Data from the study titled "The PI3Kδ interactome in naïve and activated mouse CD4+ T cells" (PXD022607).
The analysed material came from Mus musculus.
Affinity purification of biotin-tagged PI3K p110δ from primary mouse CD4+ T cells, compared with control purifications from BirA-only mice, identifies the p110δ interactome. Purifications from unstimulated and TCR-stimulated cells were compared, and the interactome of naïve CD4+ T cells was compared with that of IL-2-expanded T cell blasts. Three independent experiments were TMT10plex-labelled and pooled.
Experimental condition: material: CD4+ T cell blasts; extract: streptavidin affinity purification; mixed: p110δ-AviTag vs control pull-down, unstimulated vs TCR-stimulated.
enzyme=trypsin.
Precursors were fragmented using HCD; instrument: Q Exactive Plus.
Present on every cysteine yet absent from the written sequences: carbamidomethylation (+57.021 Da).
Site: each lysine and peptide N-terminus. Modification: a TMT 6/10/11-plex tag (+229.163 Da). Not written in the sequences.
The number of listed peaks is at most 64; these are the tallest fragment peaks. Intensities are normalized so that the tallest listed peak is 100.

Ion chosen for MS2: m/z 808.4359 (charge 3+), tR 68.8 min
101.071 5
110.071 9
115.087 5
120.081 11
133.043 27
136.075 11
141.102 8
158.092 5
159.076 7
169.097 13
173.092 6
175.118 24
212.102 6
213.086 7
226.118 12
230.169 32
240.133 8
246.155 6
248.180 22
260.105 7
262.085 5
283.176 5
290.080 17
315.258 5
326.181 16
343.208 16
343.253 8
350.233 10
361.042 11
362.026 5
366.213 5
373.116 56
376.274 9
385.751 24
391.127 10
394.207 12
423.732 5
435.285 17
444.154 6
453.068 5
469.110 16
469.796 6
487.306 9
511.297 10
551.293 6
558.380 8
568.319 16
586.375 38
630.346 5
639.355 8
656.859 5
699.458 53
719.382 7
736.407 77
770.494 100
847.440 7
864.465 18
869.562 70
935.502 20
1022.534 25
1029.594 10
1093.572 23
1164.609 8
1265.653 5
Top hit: IGSVLAVCETAASAQPAGPAPAR (prob. 0.99)
PTMs: only the fixed ones | Protein match: RNA polymerase II subunit A C-terminal domain phosphatase (Ctdp1, Q7TSG2) | Location: 45-67 | Organism: Mus musculus | Observed mass: 2422.286 Da
Fragment ions: 770.494 b6+, 736.407 y8+, 869.562 b7+, 373.116 internal-CET-H2O, 699.458 b5+, 586.375 b4+, 230.169 intact tag, 133.043 C(cam) immonium, 1022.534 y11+, 175.118 y1+, 1093.572 y12+, 935.502 y10+, 864.465 y9+, 290.080 internal-CE, 568.319 y6+, 343.208 y3+, 326.181 y3-NH3+, 169.097 internal-PA, 226.118 internal-QP, 394.207 internal-PAGPA, 391.127 internal-CET, 1029.594 b8+, 511.297 y5+, 487.306 b3+, 558.380 a4+, 343.253 b1+, 240.133 internal-APA, 639.355 y7+, 1164.609 y13+, 141.102 internal-PA-CO, 159.076 internal-AS, 719.382 y8-NH3+, 847.440 y9-NH3+, 260.105 internal-VC, 173.092 internal-TA, 246.155 y2+, 551.293 y6-NH3+, 262.085 internal-CE-CO, 1265.653 y14+, 101.071 Q immonium, 158.092 y1-NH3+, 315.258 a1+